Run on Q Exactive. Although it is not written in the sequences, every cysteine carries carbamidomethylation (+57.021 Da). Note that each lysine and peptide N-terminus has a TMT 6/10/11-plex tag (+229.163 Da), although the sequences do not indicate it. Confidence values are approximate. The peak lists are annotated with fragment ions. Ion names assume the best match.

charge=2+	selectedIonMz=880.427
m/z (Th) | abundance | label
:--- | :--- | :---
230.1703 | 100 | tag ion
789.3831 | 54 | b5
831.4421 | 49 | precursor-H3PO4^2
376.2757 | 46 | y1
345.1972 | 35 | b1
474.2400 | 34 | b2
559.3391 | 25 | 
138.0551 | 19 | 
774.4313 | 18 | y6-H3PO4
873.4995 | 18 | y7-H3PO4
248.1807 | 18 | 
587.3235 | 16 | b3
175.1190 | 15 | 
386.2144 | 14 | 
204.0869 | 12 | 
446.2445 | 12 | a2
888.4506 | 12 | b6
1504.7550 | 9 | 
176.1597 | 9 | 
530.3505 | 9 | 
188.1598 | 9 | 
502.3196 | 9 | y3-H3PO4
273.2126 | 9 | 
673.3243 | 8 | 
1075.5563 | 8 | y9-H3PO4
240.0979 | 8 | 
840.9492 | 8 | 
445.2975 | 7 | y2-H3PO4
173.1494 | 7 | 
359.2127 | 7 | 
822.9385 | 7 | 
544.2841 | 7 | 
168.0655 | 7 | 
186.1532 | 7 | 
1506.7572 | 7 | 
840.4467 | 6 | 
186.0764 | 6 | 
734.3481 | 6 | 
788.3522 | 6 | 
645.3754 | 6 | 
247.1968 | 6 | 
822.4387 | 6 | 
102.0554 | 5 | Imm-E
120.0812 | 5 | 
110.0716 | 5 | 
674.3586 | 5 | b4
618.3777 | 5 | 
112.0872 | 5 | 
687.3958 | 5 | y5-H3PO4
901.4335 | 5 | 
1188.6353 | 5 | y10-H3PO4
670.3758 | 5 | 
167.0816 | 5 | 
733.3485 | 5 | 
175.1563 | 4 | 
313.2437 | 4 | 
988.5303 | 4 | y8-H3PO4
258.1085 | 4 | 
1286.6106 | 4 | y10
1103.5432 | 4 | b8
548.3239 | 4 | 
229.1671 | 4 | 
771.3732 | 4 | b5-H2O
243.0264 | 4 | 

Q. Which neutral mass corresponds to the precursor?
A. Applying (m/z − 1.00728) × 2 yields 1758.839 Da.

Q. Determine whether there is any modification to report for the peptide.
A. Yes, specifically phosphorylation on S11.

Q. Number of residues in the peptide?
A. Length: 12 residues.

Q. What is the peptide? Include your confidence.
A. DELSDVSQGGS[Phospho]K
Chance of being right: 99%

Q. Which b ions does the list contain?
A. b1, b2, b3, b4, b5, b6 and b8.

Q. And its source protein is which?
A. C-Jun-amino-terminal kinase-interacting protein 4 (SPAG9, O60271), residues 262 to 273.